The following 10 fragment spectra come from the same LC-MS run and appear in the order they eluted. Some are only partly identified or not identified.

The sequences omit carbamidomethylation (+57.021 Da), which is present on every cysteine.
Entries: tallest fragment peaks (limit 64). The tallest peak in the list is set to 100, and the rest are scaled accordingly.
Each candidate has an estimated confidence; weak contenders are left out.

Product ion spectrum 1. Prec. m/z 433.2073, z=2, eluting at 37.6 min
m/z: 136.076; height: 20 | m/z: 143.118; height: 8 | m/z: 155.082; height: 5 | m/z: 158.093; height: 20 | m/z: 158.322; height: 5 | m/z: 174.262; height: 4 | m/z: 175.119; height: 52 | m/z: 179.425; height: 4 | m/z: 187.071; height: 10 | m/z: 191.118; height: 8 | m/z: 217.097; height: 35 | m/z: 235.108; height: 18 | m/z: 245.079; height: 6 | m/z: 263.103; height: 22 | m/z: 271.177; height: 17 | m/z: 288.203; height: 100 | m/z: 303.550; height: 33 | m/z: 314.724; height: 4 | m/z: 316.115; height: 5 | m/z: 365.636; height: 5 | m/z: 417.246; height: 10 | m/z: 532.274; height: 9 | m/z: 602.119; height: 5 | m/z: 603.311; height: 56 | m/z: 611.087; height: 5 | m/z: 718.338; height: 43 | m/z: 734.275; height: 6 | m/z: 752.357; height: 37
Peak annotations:
m/z 158.093: y1-NH3
m/z 175.119: y1
m/z 187.071: internal DA
m/z 235.108: a2
m/z 245.079: internal DE
m/z 263.103: b2
m/z 271.177: y2-NH3
m/z 288.203: y2
m/z 316.115: internal ADE
m/z 417.246: y3
m/z 532.274: y4
m/z 603.311: y5
m/z 718.338: y6
Candidate sequences:
- FDADELR [99%]
Mass error: +2.7 ppm | Measured neutral mass: 864.400 Da | Order taken from the database: none

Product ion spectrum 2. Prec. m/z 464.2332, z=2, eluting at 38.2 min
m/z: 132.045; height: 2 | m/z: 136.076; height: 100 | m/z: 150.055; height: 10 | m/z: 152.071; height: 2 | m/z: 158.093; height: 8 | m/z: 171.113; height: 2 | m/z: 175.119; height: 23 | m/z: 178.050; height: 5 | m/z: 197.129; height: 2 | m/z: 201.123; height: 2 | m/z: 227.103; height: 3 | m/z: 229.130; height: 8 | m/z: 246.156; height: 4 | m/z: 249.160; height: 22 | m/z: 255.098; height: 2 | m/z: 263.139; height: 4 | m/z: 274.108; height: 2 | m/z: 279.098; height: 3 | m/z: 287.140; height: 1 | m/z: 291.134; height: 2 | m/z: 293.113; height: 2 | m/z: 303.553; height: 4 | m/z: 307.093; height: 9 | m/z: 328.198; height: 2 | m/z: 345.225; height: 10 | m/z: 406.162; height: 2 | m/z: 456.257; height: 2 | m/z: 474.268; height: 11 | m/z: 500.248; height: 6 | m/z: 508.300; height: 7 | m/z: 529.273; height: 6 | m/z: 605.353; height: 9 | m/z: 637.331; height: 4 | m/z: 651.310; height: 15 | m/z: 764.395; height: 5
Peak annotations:
m/z 136.076: Imm-Y
m/z 158.093: y1-NH3
m/z 175.119: y1
m/z 229.130: y2-NH3
m/z 246.156: y2
m/z 249.160: a2
m/z 406.162: internal EFE
m/z 651.310: y5
m/z 764.395: y6
Candidate sequences:
- YLEFEAR [65%]
Measured neutral mass: 926.452 Da

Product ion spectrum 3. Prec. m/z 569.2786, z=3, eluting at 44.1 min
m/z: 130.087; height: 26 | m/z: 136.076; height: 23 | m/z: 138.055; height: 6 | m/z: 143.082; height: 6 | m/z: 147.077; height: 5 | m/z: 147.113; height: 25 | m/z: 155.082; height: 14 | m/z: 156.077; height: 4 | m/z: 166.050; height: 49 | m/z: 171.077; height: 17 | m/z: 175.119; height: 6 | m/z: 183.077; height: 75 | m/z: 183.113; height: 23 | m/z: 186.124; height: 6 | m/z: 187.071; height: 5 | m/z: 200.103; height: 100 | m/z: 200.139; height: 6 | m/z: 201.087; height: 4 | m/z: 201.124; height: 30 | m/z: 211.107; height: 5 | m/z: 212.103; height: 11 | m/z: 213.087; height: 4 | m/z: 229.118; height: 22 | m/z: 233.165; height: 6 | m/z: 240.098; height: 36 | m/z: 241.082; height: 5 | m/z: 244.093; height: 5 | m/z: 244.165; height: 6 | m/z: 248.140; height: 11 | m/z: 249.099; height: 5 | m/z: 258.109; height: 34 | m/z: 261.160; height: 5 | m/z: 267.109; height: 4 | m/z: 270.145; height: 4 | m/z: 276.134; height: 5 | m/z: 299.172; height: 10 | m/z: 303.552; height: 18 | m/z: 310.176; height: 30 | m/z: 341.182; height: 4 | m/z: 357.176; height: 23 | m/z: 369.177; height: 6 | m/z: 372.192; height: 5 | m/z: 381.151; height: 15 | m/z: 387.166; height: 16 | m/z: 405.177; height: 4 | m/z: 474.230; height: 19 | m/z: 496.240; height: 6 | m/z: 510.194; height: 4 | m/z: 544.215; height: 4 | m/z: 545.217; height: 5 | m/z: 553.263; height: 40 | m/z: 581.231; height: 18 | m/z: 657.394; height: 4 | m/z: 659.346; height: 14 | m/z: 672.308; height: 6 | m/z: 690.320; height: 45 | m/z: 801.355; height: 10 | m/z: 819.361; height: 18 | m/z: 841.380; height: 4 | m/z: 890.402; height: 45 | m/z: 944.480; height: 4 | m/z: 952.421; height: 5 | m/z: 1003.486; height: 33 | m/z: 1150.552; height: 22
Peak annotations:
m/z 130.087: y1-NH3
m/z 136.076: Imm-Y
m/z 147.077: y2-NH3^2+
m/z 147.113: y1
m/z 183.077: b2-NH3
m/z 187.071: internal GE
m/z 200.103: b2
m/z 201.087: internal AE
m/z 201.124: internal VE-CO
m/z 211.107: y3-H2O^2+
m/z 229.118: internal VE
m/z 233.165: internal FL-CO
m/z 240.098: internal EQ-H2O
m/z 244.093: internal GGE
m/z 248.140: internal QF-CO
m/z 249.099: internal EH-H2O
m/z 258.109: internal EQ
m/z 261.160: internal FL
m/z 267.109: internal EH
m/z 276.134: internal QF
m/z 299.172: b3
m/z 310.176: y2
m/z 357.176: internal QVE
m/z 381.151: internal EHGG
m/z 387.166: internal EQF-H2O
m/z 405.177: internal EQF
m/z 496.240: y4
m/z 553.263: y5
m/z 672.308: y6-H2O
m/z 690.320: y6
m/z 801.355: y7-H2O
m/z 819.361: y7
m/z 890.402: y8
m/z 1003.486: y9
m/z 1150.552: y10
Candidate sequences:
- AQVEQFLAEHGGEYK [99%]
Mass error: +1.9 ppm | Measured neutral mass: 1704.814 Da | Order taken from the database: A1-Q2, E4-Q5, G12-E13

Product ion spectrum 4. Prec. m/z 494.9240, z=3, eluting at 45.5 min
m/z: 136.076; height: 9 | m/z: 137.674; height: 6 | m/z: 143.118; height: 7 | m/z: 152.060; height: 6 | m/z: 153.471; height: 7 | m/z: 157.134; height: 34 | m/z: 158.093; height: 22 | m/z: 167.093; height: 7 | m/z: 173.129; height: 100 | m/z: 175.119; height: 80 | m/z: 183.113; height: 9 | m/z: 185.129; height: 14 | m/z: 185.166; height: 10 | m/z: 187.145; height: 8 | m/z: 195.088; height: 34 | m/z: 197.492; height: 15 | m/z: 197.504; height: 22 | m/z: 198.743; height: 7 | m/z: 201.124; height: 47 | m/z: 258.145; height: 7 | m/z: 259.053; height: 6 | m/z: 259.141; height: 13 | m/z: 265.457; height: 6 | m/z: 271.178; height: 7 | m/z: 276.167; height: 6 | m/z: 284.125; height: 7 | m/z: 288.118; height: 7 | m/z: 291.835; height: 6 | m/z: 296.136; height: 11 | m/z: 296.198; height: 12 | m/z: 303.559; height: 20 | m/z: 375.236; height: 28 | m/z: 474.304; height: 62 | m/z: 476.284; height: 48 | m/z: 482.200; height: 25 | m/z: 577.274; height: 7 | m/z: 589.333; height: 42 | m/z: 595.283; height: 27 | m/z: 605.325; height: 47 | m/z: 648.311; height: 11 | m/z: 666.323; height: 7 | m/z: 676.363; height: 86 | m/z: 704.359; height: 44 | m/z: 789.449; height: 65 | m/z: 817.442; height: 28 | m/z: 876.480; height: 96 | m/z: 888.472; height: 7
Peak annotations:
m/z 158.093: y1-NH3
m/z 167.093: a2
m/z 175.119: y1
m/z 195.088: b2
m/z 271.178: y2-NH3
m/z 288.118: internal TGE
m/z 296.136: b3
m/z 375.236: y3
m/z 474.304: y4
m/z 482.200: b5
m/z 577.274: b6-H2O
m/z 589.333: y5
m/z 595.283: b6
m/z 648.311: b7-H2O
m/z 666.323: b7
m/z 704.359: y6
m/z 817.442: y7
m/z 888.472: y8
Candidate sequences:
- GHTGEIALDDVSLR [99%]
Mass error: +1.9 ppm | Measured neutral mass: 1481.750 Da | Order taken from the database: G1-H2, G4-E5, S12-L13

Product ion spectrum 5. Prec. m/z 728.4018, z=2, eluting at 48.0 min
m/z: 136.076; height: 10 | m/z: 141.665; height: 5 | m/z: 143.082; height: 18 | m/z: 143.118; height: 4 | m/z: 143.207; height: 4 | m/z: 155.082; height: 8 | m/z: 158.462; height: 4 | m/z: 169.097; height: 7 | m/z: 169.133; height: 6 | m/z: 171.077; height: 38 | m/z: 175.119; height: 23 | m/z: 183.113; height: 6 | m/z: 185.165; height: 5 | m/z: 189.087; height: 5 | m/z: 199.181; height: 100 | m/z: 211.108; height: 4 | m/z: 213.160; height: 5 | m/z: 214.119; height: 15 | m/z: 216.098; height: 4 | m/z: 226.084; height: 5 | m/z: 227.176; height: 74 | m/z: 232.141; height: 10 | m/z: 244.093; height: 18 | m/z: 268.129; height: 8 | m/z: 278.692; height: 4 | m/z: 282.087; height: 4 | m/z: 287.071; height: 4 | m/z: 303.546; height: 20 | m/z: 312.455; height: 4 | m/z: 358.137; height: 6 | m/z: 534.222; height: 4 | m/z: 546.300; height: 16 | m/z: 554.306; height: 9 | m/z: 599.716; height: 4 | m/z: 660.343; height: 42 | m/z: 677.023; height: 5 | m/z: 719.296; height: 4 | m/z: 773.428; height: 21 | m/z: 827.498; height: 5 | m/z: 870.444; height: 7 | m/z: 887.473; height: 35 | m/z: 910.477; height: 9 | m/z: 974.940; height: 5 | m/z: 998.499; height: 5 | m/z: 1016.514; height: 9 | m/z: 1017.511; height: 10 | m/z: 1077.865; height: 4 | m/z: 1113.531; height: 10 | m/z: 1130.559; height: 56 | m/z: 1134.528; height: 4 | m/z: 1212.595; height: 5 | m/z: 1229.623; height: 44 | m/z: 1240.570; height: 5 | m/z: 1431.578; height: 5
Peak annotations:
m/z 175.119: y1
m/z 185.165: internal LV-CO
m/z 199.181: a2
m/z 213.160: internal LV
m/z 214.119: internal VN
m/z 216.098: internal NE-CO
m/z 226.084: internal NE-H2O
m/z 227.176: b2
m/z 232.141: y2
m/z 244.093: internal NE
m/z 358.137: internal NEN
m/z 546.300: y5
m/z 660.343: y6
m/z 773.428: y7
m/z 870.444: y8-NH3
m/z 887.473: y8
m/z 998.499: y9-H2O
m/z 1016.514: y9
m/z 1017.511: y9 13C
m/z 1113.531: y10-NH3
m/z 1130.559: y10
m/z 1212.595: y11-NH3
m/z 1229.623: y11
Candidate sequences:
- LLVNENLNSNLGR [99%]
Mass error: +3.4 ppm | Measured neutral mass: 1454.789 Da | Order taken from the database: S9-L11

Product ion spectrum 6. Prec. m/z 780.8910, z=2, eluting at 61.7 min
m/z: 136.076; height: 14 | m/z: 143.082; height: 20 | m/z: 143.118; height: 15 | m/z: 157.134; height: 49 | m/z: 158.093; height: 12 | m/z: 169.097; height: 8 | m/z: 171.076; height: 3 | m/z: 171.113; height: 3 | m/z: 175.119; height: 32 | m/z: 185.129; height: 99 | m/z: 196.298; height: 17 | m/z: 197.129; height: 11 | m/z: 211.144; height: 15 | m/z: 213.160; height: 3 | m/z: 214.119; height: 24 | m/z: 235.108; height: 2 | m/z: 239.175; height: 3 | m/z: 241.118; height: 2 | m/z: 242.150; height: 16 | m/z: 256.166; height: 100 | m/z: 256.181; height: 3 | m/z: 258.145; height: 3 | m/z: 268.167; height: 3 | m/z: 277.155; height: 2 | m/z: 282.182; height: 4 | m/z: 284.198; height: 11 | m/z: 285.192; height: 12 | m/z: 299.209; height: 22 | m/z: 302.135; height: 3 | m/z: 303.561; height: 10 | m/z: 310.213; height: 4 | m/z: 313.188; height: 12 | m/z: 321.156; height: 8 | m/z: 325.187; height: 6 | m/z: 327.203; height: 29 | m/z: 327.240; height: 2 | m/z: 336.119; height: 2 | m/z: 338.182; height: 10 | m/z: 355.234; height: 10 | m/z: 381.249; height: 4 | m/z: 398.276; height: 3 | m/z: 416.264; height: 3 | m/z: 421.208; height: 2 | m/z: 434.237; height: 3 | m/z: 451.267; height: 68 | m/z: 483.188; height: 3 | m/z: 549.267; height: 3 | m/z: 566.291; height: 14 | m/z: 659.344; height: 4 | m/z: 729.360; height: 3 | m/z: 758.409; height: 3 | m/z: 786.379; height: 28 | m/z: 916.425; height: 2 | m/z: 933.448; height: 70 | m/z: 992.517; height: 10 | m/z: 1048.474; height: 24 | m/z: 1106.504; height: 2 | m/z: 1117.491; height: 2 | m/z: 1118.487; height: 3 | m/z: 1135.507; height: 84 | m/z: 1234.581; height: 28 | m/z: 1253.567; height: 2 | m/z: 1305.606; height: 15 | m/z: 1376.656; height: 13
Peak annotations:
m/z 157.134: a2
m/z 158.093: y1-NH3
m/z 175.119: y1
m/z 185.129: b2
m/z 256.166: b3
m/z 299.209: a4
m/z 327.203: b4
m/z 1106.504: y9
m/z 1234.581: y10
m/z 1305.606: y11
m/z 1376.656: y12
Candidate sequences:
- ALAAQSIVEDMEQR [85%]
Mass error: +3.9 ppm | Measured neutral mass: 1559.767 Da | Order taken from the database: A1-L2, S6-Q13

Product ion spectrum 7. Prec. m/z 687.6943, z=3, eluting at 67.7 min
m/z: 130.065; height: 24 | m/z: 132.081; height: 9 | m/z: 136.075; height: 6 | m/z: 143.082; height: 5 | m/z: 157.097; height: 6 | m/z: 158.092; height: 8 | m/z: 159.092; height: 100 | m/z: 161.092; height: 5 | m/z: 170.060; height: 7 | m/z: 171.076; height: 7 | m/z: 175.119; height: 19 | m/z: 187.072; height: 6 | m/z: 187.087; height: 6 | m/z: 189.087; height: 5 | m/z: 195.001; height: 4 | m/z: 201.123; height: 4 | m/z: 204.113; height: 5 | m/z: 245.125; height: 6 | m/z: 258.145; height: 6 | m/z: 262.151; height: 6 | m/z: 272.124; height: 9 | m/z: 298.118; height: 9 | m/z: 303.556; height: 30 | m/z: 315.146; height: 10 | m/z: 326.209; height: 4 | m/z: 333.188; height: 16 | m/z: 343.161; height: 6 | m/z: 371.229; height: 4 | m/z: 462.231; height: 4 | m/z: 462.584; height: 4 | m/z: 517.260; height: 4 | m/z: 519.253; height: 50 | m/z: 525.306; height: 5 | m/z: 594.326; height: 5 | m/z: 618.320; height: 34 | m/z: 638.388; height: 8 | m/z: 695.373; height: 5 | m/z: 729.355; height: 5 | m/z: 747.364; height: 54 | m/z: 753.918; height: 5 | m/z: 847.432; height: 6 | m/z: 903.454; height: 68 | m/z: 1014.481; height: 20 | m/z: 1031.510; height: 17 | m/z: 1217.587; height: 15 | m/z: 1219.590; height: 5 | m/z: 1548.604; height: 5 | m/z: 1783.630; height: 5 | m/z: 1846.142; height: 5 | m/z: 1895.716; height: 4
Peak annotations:
m/z 157.097: internal GV
m/z 158.092: y1-NH3
m/z 159.092: Imm-W
m/z 161.092: a2
m/z 171.076: b2-H2O
m/z 175.119: y1
m/z 187.072: internal GE
m/z 189.087: b2
m/z 245.125: y2-NH3
m/z 258.145: internal SGL
m/z 262.151: y2
m/z 272.124: b3-H2O
m/z 315.146: internal WQ
m/z 333.188: y3
m/z 343.161: b4-H2O
m/z 371.229: internal SGLL
m/z 462.231: y4
m/z 519.253: y5
m/z 729.355: y7-H2O
m/z 747.364: y7
m/z 903.454: y9
m/z 1014.481: y10-NH3
m/z 1031.510: y10
m/z 1217.587: y11
Candidate sequences:
- TSTASGLLLWQGVEVGEASR [99%]
Mass error: +3.5 ppm | Measured neutral mass: 2060.061 Da | Order taken from the database: T1-S2, T3-L9, G12-V13, E14-V15

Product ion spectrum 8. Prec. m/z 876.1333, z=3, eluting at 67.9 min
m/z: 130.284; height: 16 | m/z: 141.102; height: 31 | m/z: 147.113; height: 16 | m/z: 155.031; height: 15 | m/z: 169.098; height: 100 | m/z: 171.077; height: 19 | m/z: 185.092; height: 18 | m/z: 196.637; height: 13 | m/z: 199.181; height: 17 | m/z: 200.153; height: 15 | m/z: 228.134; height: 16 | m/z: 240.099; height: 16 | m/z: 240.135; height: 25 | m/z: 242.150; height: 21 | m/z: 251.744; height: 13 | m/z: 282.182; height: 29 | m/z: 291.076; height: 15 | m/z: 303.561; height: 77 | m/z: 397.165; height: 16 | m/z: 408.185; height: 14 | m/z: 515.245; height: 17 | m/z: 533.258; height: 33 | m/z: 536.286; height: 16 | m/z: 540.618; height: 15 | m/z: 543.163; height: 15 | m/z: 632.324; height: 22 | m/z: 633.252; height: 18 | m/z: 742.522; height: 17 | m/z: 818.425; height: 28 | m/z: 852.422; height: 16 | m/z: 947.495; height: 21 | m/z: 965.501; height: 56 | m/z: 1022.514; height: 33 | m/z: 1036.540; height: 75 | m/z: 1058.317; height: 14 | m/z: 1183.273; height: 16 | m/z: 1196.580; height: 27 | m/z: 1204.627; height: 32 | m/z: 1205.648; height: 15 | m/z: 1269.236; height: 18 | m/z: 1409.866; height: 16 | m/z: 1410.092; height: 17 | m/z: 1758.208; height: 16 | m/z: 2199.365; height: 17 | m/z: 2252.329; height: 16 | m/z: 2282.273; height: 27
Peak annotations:
m/z 147.113: y1
m/z 240.135: internal APA
m/z 282.182: internal IAP
m/z 515.245: y4-H2O
m/z 533.258: y4
m/z 536.286: b5
m/z 632.324: y5
m/z 818.425: y7
m/z 852.422: b8
m/z 947.495: b9-H2O
m/z 965.501: b9
m/z 1022.514: y9
m/z 1036.540: b10
m/z 1196.580: y11
m/z 1204.627: b12
Candidate sequences:
- AVDHINTTIAPALISSGFSVVEQEK [90%]
Mass error: +5.0 ppm | Measured neutral mass: 2625.378 Da | Order taken from the database: A1-I5, N6-T8, P11-A12, G17-F18, S19-V20, E22-E24

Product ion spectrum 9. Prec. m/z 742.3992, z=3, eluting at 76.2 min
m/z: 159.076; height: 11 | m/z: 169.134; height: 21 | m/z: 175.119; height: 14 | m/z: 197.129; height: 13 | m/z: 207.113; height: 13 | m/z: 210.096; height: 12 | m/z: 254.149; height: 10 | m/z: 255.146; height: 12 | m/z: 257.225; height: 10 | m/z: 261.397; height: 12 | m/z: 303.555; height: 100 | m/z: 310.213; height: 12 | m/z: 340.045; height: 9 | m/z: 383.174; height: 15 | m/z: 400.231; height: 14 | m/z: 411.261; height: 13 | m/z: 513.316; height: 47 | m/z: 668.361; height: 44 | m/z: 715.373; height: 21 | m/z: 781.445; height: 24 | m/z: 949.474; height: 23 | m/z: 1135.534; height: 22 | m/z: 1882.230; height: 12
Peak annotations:
m/z 159.076: internal AS
m/z 169.134: internal PV-CO
m/z 175.119: y1
m/z 197.129: internal PV
m/z 255.146: y2-NH3
m/z 310.213: internal PVL
m/z 400.231: y4
m/z 411.261: b4
m/z 513.316: y5
m/z 668.361: b6
m/z 715.373: y7
m/z 781.445: b7
m/z 949.474: y9
m/z 1135.534: y11
Candidate sequences:
- TPVLEQLPVLDASFSDLGAPR [90%]
Mass error: +0.8 ppm | Measured neutral mass: 2224.176 Da | Order taken from the database: T1-L4, E5-Q6, P8-L10, D11-A12, S13-F14, S15-D16, G18-P20

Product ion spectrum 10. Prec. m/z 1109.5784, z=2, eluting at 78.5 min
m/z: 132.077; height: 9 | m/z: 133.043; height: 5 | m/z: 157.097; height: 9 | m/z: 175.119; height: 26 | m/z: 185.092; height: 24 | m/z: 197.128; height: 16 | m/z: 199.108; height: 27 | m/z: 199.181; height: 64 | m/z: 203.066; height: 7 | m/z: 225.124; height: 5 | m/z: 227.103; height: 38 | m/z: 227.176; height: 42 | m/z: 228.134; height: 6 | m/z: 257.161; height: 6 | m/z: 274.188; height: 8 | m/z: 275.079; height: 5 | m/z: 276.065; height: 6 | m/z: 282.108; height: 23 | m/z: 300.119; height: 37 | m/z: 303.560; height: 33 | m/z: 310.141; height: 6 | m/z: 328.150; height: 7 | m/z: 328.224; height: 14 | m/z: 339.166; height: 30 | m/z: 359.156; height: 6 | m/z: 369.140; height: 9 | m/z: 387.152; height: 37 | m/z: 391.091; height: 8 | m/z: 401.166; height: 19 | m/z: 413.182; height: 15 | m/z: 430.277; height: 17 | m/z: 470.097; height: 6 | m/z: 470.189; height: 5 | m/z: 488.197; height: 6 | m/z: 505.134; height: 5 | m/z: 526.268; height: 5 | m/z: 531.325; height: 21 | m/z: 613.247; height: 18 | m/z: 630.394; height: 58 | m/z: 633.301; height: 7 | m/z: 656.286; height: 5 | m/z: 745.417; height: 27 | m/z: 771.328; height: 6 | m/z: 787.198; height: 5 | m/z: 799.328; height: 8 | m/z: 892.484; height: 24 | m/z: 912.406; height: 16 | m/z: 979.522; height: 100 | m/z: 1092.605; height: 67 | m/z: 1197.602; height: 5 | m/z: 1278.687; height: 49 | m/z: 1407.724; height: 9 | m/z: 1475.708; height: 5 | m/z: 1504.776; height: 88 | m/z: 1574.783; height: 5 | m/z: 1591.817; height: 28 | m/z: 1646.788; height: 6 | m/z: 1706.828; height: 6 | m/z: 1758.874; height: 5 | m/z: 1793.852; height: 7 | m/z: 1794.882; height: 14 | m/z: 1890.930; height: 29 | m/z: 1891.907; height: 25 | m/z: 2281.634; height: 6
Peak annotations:
m/z 157.097: internal GV
m/z 175.119: y1
m/z 185.092: internal PS
m/z 199.108: internal TP
m/z 199.181: a2
m/z 203.066: internal SD
m/z 227.103: internal PE
m/z 227.176: b2
m/z 257.161: y2-NH3
m/z 274.188: y2
m/z 282.108: internal PSD-H2O
m/z 300.119: internal PSD
m/z 328.224: b3
m/z 387.152: internal PSDS
m/z 401.166: internal TPSD
m/z 413.182: internal PEW
m/z 430.277: y4
m/z 526.268: internal PEWL
m/z 531.325: y5
m/z 613.247: internal PSDSPE
m/z 630.394: y6
m/z 745.417: y7
m/z 892.484: y8
m/z 979.522: y9
m/z 1092.605: y10
m/z 1278.687: y11
m/z 1407.724: y12
m/z 1504.776: y13
m/z 1574.783: y14-NH3
m/z 1591.817: y14
m/z 1706.828: y15
m/z 1793.852: y16
m/z 1890.930: y17
Candidate sequences:
- LLTPSDSPEWLSFDVTGVVR [99%]
Mass error: +4.7 ppm | Measured neutral mass: 2217.142 Da | Order taken from the database: G17-V18

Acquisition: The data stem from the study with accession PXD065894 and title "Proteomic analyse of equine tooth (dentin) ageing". Sample from Equus caballus. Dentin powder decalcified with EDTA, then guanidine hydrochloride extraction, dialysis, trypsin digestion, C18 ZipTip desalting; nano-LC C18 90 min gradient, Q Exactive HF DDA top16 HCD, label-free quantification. Recorded for this sample: material: dentin. Cleavage enzyme: trypsin. The instrument in this experiment was Q Exactive HF.